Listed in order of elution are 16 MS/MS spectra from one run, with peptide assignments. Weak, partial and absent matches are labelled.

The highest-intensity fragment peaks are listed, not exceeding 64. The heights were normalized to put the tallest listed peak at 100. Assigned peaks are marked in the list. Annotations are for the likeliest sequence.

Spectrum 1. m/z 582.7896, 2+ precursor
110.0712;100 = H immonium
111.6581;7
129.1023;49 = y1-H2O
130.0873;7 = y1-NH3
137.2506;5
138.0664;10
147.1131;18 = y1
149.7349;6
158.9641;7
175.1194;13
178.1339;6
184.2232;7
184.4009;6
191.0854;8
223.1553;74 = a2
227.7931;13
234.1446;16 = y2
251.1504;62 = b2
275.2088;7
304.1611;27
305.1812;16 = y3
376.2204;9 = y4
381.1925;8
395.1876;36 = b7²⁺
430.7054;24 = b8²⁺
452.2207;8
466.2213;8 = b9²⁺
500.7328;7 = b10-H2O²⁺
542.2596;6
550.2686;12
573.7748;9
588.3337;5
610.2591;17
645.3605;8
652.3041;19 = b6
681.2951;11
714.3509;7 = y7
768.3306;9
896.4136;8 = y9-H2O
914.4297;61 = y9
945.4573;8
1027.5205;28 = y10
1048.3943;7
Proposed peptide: HLAESNHAASK 99%

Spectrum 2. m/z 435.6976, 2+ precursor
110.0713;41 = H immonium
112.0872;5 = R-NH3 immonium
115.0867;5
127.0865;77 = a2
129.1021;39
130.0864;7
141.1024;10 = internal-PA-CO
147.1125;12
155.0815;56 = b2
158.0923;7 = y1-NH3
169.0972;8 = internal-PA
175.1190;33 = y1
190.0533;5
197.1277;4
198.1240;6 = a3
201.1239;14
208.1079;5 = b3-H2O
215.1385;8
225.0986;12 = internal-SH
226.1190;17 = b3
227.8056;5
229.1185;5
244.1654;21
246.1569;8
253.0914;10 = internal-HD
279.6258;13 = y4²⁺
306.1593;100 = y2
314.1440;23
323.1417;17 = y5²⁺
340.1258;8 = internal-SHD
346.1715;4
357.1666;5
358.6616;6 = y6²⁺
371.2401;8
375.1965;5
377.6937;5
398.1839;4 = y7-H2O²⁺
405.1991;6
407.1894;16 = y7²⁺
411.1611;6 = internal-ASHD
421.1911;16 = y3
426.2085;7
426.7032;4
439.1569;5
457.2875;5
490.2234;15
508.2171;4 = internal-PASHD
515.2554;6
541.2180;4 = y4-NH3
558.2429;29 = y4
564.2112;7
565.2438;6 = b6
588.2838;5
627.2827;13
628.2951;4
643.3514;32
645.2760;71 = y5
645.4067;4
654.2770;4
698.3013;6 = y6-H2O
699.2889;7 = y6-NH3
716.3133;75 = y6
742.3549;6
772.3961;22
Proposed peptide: GPASHDMR 99%

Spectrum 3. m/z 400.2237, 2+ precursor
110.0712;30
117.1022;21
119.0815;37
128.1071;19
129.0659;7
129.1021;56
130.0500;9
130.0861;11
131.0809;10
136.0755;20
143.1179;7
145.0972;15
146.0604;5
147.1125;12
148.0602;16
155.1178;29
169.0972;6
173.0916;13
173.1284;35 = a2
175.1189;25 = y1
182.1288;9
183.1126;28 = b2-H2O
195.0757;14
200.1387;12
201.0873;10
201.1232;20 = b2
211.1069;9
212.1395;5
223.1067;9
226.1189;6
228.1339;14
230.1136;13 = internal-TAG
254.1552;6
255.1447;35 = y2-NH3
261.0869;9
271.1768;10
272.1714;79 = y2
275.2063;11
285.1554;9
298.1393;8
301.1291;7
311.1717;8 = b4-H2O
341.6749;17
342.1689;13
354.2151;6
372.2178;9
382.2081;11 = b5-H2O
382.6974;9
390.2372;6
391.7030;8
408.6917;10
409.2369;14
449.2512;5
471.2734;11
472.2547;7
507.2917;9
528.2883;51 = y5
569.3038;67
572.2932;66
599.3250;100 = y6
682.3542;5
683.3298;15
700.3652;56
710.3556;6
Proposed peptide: VTAGAQPR 99%

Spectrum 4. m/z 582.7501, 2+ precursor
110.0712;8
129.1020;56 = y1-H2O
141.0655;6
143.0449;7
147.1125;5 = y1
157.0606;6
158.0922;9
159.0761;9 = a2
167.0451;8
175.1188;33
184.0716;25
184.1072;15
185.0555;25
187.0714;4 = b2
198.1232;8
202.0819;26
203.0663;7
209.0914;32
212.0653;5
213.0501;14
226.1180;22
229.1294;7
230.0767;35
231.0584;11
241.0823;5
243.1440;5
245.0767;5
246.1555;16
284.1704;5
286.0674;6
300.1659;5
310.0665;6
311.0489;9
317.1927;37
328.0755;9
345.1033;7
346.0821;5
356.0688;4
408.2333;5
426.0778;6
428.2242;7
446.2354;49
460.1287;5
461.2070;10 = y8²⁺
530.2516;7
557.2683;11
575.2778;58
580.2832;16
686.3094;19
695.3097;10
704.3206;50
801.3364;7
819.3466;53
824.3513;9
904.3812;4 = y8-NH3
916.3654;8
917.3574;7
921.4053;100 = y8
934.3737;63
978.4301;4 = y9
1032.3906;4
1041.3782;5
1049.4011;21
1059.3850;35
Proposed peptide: GEGDC[Carbamidomethyl]NAVQSK 90%
Probably co-isolated: NDDDEEEAAR [z=2] - 175.1188 (y1); 230.0767 (b2); 246.1555 (y2); 317.1927 (y3); 345.1033 (b3); 446.2354 (y4); 460.1287 (b4); 575.2778 (y5); 704.3206 (y6); 819.3466 (y7); 934.3737 (y8); 1049.4011 (y9)

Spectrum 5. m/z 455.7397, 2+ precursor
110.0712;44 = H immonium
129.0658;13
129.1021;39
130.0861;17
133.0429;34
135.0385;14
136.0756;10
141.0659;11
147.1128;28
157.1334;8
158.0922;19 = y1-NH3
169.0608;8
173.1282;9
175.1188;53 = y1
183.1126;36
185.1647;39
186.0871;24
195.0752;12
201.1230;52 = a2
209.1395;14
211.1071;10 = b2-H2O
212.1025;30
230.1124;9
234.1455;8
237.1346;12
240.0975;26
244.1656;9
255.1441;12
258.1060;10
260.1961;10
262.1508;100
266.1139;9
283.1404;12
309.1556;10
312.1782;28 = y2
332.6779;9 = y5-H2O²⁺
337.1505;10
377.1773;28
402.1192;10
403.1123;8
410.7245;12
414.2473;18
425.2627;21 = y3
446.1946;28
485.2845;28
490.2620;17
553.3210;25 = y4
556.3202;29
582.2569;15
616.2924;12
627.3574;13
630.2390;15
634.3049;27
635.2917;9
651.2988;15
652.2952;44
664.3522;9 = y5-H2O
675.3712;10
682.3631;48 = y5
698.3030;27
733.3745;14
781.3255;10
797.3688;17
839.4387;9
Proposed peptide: EVEQIHR 98%

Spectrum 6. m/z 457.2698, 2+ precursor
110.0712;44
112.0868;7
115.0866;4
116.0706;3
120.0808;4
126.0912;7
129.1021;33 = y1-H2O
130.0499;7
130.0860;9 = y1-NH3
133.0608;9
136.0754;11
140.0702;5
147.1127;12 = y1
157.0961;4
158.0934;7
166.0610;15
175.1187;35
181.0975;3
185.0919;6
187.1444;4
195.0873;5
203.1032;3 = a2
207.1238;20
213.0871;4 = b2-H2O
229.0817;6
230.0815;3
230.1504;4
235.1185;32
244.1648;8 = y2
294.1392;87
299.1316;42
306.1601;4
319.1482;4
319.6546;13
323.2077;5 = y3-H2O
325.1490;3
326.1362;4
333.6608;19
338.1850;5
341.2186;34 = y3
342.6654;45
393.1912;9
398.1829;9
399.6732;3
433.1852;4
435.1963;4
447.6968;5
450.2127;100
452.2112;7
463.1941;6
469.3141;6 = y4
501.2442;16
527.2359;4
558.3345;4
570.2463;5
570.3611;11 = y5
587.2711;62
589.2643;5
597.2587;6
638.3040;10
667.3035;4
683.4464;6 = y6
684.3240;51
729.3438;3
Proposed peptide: ETITKPPK 90%

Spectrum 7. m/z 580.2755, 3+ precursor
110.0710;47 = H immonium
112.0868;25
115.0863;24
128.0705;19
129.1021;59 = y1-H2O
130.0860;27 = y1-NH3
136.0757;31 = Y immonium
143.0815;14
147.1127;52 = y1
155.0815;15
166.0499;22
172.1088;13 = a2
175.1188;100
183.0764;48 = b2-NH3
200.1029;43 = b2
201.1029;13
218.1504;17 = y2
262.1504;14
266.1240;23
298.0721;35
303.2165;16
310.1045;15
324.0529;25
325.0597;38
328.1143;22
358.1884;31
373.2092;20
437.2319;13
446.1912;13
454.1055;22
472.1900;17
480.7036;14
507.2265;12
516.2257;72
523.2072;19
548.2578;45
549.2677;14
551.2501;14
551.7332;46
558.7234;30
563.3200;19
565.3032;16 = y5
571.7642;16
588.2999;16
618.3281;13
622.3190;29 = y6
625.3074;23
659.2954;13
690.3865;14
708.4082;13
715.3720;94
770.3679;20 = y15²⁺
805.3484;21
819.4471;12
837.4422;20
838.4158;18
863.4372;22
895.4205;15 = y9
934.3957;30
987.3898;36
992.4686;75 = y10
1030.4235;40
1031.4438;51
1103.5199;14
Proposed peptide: AQGPQHQPGSEGPSYAK 90%

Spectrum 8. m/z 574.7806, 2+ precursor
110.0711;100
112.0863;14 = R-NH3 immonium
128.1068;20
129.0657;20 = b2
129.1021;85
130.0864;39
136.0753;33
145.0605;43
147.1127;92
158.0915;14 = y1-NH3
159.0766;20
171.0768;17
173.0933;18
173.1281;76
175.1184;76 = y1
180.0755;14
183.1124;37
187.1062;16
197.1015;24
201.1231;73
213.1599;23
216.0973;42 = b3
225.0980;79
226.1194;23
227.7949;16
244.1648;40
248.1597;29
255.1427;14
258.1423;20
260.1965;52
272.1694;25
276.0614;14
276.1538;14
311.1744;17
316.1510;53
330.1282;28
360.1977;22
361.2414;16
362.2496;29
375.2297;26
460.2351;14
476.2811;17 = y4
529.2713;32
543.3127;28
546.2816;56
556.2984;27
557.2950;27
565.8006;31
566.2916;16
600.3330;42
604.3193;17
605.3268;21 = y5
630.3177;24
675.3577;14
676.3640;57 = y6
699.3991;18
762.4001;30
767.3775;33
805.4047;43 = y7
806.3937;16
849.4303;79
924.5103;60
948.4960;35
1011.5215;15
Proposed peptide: GASQEAELTSR 90%

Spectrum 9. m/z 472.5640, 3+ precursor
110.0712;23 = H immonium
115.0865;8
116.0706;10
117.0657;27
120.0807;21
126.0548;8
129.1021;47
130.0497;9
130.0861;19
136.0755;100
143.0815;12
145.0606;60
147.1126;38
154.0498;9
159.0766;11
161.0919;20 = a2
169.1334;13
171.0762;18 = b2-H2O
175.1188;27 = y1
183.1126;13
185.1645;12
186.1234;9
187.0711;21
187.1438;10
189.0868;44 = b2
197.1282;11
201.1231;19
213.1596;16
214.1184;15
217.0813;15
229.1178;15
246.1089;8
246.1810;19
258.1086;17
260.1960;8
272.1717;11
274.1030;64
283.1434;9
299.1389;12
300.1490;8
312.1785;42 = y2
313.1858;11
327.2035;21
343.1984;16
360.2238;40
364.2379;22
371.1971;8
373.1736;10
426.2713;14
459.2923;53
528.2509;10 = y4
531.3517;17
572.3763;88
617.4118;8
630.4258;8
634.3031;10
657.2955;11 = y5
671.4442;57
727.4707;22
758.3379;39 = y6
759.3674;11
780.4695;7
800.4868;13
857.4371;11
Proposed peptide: TSAADLVTETDHR 99%
Probably co-isolated: SGEVLVNVK [z=2] - 145.0606 (b2); 147.1126 (y1); 246.1810 (y2); 274.1030 (b3); 360.2238 (y3); 373.1736 (b4); 459.2923 (y4); 572.3763 (y5); 671.4442 (y6); 800.4868 (y7)

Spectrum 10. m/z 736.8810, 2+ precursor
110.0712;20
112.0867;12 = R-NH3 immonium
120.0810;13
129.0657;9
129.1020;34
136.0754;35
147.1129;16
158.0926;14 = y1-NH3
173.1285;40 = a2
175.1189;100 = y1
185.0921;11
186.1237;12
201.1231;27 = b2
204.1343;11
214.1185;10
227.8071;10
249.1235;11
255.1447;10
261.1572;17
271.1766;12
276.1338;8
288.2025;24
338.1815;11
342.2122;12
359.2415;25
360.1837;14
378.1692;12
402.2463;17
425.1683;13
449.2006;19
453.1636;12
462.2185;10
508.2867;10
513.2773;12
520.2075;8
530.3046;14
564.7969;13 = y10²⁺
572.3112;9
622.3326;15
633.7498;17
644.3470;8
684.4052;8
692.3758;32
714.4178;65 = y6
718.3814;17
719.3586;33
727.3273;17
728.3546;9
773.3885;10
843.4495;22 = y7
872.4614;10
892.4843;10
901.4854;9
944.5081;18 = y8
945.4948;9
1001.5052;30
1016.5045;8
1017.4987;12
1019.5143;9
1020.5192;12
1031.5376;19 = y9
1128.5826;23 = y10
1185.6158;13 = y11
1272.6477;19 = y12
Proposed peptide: SLSGPSTEPETIVR 98%

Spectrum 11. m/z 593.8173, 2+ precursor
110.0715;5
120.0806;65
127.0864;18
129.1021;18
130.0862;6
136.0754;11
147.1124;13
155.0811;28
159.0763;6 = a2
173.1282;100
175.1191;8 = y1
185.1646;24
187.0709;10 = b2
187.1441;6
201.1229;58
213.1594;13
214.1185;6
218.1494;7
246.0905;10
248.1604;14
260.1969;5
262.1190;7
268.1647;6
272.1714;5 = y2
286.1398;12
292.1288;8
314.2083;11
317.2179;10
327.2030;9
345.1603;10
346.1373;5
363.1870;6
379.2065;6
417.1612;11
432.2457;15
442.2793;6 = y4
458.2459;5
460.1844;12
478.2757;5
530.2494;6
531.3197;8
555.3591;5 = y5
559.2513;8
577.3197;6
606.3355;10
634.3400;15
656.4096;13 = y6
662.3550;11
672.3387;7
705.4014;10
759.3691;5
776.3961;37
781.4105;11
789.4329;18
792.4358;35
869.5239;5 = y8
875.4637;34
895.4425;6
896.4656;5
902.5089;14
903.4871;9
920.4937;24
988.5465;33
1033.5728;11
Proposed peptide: GEMNVTLGIPR 90%
Probably co-isolated: GPLQSVQVFGR [z=2] - 155.0811 (b2); 268.1647 (b3); 379.2065 (y3); 478.2757 (y4); 606.3355 (y5); 705.4014 (y6); 792.4358 (y7); 920.4937 (y8); 1033.5728 (y9)

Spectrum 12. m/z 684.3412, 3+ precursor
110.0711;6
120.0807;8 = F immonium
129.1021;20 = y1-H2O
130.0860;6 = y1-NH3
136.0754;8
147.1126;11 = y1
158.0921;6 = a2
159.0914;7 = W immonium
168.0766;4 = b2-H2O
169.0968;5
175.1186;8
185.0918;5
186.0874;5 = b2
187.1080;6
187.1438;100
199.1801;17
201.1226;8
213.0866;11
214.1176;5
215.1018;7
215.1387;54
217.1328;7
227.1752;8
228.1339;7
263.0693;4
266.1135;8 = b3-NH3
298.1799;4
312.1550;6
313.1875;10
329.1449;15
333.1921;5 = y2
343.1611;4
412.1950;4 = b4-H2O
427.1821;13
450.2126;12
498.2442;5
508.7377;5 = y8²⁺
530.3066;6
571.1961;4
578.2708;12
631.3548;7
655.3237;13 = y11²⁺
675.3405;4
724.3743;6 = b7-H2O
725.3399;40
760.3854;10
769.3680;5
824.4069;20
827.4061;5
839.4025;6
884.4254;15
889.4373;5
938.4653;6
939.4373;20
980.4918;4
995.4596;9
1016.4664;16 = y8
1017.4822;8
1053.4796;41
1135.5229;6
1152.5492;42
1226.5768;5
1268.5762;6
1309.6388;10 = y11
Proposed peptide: QGPFPSKPPVPDNDEIWK 90%

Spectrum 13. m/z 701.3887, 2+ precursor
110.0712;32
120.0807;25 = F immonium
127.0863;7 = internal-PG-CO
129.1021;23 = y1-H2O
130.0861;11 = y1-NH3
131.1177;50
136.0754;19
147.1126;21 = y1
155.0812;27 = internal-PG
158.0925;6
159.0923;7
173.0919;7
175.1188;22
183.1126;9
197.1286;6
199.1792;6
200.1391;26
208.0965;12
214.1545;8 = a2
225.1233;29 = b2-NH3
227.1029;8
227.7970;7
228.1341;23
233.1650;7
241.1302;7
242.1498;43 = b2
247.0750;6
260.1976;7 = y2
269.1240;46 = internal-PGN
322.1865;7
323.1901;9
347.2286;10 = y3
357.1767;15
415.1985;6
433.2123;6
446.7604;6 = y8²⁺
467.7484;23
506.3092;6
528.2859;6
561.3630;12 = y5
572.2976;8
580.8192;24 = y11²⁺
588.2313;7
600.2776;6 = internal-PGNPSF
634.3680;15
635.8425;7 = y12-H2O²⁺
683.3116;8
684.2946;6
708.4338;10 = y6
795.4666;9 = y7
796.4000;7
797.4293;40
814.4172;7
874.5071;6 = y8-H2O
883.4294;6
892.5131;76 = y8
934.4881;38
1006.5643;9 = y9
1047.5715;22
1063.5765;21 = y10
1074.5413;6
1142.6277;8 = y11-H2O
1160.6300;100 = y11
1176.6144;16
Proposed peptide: IQPGNPSFTLSLK 99%
Probably co-isolated: NLELHYQAFLR [z=2] - 175.1188 (y1); 228.1341 (b2); 357.1767 (b3); 506.3092 (y4); 634.3680 (y5); 797.4293 (y6); 934.4881 (y7); 1047.5715 (y8); 1176.6144 (y9)

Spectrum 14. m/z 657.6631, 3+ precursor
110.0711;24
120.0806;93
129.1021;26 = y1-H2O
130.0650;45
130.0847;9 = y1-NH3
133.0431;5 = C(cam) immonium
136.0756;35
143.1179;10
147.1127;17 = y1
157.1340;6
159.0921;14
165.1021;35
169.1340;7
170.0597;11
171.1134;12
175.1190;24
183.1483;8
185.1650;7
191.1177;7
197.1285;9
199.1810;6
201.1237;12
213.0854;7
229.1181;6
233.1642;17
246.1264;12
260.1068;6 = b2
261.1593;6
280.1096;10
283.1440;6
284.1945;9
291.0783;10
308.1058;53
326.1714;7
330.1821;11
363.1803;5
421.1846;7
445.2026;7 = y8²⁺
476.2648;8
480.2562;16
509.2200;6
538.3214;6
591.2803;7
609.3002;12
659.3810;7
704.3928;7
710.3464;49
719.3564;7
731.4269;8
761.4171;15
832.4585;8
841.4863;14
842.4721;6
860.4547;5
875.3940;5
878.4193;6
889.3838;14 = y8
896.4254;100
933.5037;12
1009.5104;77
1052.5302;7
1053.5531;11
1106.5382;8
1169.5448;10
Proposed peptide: VC[Carbamidomethyl]PVLIDLTAPDSNDDVK 60%

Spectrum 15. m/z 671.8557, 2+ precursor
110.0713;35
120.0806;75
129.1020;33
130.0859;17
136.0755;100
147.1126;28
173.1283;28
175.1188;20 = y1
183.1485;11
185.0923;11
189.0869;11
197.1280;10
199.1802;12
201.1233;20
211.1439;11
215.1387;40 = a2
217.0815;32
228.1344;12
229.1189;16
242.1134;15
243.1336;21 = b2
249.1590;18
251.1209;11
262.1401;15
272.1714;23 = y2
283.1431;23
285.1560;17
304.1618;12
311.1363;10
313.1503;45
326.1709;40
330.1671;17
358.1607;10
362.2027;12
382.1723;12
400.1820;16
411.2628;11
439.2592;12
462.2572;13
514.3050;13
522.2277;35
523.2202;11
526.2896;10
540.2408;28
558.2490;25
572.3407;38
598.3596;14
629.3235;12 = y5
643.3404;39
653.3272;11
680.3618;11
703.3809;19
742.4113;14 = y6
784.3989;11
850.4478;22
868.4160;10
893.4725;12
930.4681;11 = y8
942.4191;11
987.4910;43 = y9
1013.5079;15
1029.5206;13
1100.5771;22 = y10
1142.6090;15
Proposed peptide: EIIGGMLDLEPR 99%

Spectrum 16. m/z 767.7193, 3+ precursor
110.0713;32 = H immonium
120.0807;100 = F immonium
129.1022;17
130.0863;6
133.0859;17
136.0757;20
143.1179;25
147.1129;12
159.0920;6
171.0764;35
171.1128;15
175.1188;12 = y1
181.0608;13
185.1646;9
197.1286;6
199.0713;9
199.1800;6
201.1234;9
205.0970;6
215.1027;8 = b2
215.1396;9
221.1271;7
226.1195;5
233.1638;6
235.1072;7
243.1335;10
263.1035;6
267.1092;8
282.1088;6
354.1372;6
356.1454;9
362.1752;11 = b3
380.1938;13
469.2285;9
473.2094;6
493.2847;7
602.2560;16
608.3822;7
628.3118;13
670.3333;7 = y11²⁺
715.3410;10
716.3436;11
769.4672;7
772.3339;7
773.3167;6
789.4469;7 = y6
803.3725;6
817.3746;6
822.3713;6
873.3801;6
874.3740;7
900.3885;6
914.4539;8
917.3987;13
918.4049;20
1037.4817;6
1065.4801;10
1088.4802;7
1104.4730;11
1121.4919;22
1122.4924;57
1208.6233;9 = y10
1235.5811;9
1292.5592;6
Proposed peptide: VDFLSEASIMGQFSHHNIIR 90%

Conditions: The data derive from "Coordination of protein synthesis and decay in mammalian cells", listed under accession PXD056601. Sample source (organism): Mus musculus. The digestion used trypsin. Mass spectrometer Orbitrap Exploris 480, fragmentation HCD.